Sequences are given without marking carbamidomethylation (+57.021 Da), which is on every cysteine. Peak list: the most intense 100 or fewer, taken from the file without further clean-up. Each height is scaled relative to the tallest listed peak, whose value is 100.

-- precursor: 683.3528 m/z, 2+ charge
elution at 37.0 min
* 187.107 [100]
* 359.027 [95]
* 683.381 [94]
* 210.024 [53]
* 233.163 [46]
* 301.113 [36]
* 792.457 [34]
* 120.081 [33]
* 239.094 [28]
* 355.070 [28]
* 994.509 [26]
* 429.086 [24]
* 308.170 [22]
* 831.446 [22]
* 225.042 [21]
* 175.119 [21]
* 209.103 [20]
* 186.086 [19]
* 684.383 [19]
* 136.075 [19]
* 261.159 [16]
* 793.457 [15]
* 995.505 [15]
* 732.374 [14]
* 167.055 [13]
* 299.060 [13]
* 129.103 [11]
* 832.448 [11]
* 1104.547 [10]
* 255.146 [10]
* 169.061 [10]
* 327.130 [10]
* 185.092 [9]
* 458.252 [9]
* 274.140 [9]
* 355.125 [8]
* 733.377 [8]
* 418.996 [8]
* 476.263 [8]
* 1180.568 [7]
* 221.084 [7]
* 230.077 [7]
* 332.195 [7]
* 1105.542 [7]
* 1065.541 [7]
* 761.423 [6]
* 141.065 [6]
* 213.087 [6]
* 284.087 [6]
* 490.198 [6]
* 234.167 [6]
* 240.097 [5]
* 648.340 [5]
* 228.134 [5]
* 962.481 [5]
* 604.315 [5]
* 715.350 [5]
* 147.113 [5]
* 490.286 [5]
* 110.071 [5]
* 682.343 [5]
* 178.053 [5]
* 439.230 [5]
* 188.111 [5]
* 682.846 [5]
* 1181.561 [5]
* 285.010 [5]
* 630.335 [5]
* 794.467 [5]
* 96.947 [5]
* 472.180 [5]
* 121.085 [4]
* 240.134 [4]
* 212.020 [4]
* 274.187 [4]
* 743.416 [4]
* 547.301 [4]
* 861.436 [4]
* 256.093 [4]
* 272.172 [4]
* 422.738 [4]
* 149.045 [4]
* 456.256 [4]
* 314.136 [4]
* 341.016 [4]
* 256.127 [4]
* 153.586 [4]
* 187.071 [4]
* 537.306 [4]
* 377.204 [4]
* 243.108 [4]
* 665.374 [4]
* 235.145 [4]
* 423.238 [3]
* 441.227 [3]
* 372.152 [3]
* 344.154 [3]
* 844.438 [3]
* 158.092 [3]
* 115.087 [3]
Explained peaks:
187.107 → y2
274.140 → y3
209.103 → b2
308.170 → b3
476.263 → b5
547.301 → b6
648.340 → b7
761.423 → b8
256.127 → y3-H2O
458.252 → b5-H2O
630.335 → b7-H2O
743.416 → b8-H2O
422.738 → b9-H2O²⁺
110.071 → immonium H
188.111 → y2 isotope
423.238 → b9-H2O²⁺ isotope
Putative peptide: AHVPAATLTETSPA 0.99
Elemental formula: C59H96N16O21; Precursor error: -1.9 ppm; Explained intensity: 17%; Bonds covered: 8 of 13; Protein match: Putative tRNA-processing ribonuclease BN (NITMOv2_0530, A0A0K2G7M5); Residues: 271-284; Organism: Nitrospira moscoviensis
Probable second peptide in the scan: FIAATNQELTEK (2+), giving y1 147.113, b2 261.159, b3 332.195, y3 377.204, y4 490.286, y8 962.481, y10 1104.547

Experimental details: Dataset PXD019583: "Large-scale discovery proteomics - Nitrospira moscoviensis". organism=Nitrospira moscoviensis. Sample details: run type: fraction series; strain: M-1; genome: NZ_CP011801.1; material: cells; medium: NOB mineral salts medium with nitrite; setting: membrane bioreactor, steady state; extract: soluble protein fraction, high pH reversed-phase fractionated; fraction: high pH fraction 3. For digestion, trypsin was used. Instrument for these spectra: Q Exactive.